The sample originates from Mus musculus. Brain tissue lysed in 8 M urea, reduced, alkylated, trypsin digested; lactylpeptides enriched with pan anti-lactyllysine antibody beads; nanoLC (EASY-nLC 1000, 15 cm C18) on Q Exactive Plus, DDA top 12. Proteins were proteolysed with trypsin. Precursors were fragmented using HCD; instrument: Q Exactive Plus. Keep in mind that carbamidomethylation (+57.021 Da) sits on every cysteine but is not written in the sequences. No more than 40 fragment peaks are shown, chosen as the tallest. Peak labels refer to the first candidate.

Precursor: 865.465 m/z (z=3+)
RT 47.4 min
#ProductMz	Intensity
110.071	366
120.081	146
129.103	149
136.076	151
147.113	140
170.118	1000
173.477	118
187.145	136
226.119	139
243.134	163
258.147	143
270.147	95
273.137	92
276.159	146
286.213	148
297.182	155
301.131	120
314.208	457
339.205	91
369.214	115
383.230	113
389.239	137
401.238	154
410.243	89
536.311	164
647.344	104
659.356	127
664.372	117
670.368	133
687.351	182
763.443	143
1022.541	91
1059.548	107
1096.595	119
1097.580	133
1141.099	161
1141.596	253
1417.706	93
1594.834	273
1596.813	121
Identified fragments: 147.113 -> y1, 276.159 -> y2, 389.239 -> y3, 536.311 -> y4, 664.372 -> y5, 763.443 -> y6, 1022.541 -> y8, 1594.834 -> y13, 1141.099 -> y19^2, 314.208 -> b2, 401.238 -> b3, 1097.580 -> b9, 129.103 -> y1-18, 258.147 -> y2-18, 647.344 -> y5-17, 297.182 -> b2-17, 383.230 -> b3-18, 286.213 -> a2, 226.119 -> int PQ, 243.134 -> int LE, 273.137 -> int YH-28, 301.131 -> int YH, 339.205 -> int PQL, 410.243 -> int PQLA, 110.071 -> imm H, 120.081 -> imm F, 136.076 -> imm Y, 1141.596 -> y19^2 isotope
Rank 1: VK[hydroxyisobutyryl]SLSVYHPQLAYCVVQFLEK
Conf.: probable
Other contenders: none
Formula: C121H188N28O33S
Backbone bonds with an ion: 11 of 20
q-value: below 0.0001
Order not shown by the fragments: V1-K2, L4-H8, Q10-Y13, C14-V15